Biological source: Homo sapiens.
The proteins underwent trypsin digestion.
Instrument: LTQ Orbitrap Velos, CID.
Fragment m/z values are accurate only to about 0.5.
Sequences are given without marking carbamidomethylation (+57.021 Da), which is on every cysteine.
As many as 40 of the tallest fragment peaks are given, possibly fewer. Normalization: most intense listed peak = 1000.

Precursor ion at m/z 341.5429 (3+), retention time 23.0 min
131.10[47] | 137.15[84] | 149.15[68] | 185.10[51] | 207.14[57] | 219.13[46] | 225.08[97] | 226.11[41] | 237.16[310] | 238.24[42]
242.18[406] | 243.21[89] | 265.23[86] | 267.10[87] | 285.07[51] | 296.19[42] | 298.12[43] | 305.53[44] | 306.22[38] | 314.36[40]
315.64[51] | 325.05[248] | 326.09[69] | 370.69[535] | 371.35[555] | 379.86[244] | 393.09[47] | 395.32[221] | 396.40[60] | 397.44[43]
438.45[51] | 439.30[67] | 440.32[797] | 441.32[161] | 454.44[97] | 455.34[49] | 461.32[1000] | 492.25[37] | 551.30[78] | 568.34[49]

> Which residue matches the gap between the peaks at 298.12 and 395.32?
The interval measures 97.20 and matches proline (P), residue mass 97.05.

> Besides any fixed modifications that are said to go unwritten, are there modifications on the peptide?
Yes, the peptide has a heavy SILAC label on K5 and a heavy SILAC label on R8.

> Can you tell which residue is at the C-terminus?
R, arginine.

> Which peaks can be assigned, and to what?
y1+ (185.10), a2+ (237.16), b2+ (265.23), y2+ (298.12), y6++ (379.86), b3+ (393.09), y3+ (395.32), y3+ 13C (396.40), y7++ (461.32), b4+ (492.25)

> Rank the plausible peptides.
TYQVK(+8.01)PIR(+10.01)
Confidence: 99%